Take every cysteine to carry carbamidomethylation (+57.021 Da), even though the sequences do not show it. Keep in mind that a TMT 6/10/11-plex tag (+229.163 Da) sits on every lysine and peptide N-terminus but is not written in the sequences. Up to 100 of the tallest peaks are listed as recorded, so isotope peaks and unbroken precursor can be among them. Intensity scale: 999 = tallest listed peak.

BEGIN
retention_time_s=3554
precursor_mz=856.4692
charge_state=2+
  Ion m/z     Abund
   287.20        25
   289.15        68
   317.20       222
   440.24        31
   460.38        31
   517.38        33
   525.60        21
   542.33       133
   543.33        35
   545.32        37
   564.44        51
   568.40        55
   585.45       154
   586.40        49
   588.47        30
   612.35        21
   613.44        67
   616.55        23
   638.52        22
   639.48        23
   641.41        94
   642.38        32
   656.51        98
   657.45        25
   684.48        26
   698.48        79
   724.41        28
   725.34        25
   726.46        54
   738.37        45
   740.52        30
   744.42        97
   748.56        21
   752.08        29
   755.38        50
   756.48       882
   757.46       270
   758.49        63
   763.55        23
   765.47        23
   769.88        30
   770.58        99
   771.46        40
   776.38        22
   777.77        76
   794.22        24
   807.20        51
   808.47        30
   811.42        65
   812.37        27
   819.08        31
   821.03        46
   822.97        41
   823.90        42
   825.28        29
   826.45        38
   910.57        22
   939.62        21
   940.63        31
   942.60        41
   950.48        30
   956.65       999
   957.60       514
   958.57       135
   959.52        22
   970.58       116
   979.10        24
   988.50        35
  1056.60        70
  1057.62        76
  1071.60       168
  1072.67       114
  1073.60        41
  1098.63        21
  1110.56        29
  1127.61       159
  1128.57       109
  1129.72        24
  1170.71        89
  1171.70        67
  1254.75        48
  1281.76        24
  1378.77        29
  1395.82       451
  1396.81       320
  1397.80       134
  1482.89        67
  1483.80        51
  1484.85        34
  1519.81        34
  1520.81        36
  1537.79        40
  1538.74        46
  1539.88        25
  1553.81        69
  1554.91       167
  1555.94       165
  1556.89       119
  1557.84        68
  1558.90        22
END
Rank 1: SPQVDWNAPLSLR 0.99
Calculated mass: 1710.9256 Da
Precursor error: -1.0 ppm
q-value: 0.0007
Protein's organism: Pelagomonas calceolata
Order not fixed by the main ion series: P2-Q3, P9-L12
Peak assignments:
956.65  y(8)
756.48  b(5)
957.60  y(8) iso1
1395.82  y(12)
1396.81  y(12) iso1
757.46  b(5) iso1
317.20  b(1)
1071.60  y(9)
1127.61  b(8)
585.45  y(5)
542.33  b(3)
1072.67  y(9) iso1
1128.57  b(8) iso1
770.58  y(7)
656.51  y(6)
641.41  b(4)
1170.71  y(10)
698.48  y(12)(2+)
1056.60  b(7)
1171.70  y(10) iso1
613.44  a(4)
568.40  y(5)-NH3
586.40  y(5) iso1
1538.74  b(12) iso1
738.37  b(5)-H2O
942.60  b(6)
1537.79  b(12)
771.46  y(7) iso1
1520.81  b(12)-NH3
543.33  b(3) iso1
1519.81  b(12)-H2O
642.38  b(4) iso1
1378.77  y(12)-NH3
1110.56  b(8)-NH3
657.45  y(6) iso1
1281.76  y(11)-NH3
639.48  y(6)-NH3
638.52  y(6)-H2O
939.62  y(8)-NH3

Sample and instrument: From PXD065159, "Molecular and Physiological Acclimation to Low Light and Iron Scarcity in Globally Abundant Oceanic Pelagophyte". Material from Pelagomonas calceolata was analysed. The sample: strain: CCMP1756; material: cells; medium: Aquil synthetic seawater; mixed conditions: iron replete, deplete and resupply at high and low light, day and night, plus pooled reference; fraction: 3. Enzymatic digestion was performed using trypsin. Spectra were recorded on LTQ Orbitrap Velos using CID fragmentation. Fragment tolerance: 0.5 m/z.